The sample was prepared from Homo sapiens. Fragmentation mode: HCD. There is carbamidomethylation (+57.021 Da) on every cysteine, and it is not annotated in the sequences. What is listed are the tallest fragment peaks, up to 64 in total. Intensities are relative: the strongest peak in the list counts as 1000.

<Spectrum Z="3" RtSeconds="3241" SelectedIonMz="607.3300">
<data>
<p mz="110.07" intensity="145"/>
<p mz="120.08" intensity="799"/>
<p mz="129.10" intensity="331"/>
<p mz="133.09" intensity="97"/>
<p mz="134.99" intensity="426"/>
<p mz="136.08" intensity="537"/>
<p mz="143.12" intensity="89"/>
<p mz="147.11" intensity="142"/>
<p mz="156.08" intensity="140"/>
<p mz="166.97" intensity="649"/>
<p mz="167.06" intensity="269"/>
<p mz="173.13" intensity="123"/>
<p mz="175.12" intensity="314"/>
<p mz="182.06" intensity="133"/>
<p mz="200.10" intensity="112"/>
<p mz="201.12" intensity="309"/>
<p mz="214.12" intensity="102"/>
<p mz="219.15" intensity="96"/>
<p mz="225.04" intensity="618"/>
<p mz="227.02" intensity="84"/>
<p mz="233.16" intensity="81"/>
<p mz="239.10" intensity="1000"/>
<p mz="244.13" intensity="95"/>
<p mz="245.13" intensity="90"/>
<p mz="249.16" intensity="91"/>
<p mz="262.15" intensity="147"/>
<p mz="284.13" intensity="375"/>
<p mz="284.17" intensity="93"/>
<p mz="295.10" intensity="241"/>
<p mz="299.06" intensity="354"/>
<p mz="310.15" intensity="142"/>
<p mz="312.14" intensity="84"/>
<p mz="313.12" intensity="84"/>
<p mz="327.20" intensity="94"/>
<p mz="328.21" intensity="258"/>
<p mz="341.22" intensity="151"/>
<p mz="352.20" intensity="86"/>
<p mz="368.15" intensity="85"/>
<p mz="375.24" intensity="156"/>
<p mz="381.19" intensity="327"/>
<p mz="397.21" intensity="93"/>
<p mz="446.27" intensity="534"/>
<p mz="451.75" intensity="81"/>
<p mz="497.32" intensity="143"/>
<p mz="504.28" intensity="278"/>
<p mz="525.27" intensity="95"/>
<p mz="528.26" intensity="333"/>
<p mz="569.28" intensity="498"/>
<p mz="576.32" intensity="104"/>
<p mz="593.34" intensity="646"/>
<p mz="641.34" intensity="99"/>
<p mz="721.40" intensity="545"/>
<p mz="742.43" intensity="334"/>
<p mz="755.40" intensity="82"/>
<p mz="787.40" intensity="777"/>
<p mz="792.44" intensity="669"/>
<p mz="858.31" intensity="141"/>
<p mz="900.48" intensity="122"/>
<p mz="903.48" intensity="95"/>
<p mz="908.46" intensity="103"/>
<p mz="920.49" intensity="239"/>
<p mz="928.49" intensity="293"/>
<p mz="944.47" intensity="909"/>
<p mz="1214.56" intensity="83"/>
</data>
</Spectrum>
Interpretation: KDFLPADIQAQFAISR, 0.99
Mods: none | Molecular formula: C83H130N22O24 | Precursor mass error: +2.9 ppm | Explained intensity: 38% | Protein: Sorting nexin-8 (SNX8, Q9Y5X2) | Organism: Homo sapiens
Annotation:
* 120.08 = immonium F
* 175.12 = y1
* 244.13 = b2
* 245.13 = y2-NH3
* 262.15 = y2
* 284.13 = PAD internal
* 352.20 = y6-H2O++
* 375.24 = y3
* 397.21 = LPAD internal
* 446.27 = y4
* 451.75 = y8-H2O++
* 504.28 = b4
* 525.27 = PADIQ internal
* 576.32 = y5-NH3
* 593.34 = y5
* 721.40 = y6
* 787.40 = b7
* 792.44 = y7
* 900.48 = b8
* 903.48 = y8-NH3
* 920.49 = y8